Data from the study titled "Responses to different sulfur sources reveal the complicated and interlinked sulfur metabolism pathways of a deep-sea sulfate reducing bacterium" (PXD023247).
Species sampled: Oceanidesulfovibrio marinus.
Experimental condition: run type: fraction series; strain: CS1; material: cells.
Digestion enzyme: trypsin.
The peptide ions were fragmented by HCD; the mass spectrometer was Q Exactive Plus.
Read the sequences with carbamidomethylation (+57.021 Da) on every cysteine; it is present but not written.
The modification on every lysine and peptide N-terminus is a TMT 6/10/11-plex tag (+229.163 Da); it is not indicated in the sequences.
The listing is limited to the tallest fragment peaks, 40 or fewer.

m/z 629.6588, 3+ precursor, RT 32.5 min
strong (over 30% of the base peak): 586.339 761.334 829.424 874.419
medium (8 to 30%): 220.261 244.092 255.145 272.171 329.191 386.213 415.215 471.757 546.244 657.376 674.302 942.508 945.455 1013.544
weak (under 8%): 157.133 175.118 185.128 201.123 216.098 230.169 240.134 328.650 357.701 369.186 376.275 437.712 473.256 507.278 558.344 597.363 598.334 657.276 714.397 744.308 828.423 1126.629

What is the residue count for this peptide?
A total of 16 residues.

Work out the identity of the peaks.
y1 175.118
y2 272.171
y3 386.213
y4 546.244
y5 674.302
y6 761.334
y7 874.419
y7 2+ 437.712
y8 945.455
b3 473.256
b4 586.339
b5 657.376
b6 714.397
b7 829.424
b8 942.508
b9 1013.544
b10 1126.629
y2-NH3 255.145
y3-NH3 369.186
y5-NH3 657.276
y6-NH3 744.308
a4 558.344
internal IA-CO 157.133
internal IA 185.128
internal LS 201.123
internal SQ 216.098
internal AGD 244.092
whole tag 230.169

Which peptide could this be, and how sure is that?
EGGIAGDLALSQCNPR
Confidence: near certain, 99%

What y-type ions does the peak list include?
y1, y2, y3, y4, y5, y6, y7 and y8.

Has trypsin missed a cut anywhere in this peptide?
Zero missed sites.

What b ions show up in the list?
b3, b4, b5, b6, b7, b8, b9 and b10.

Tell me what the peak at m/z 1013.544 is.
The m/z 1013.544 peak is b9, meaning the first 9 residues (EGGIAGDLA), charge 1+.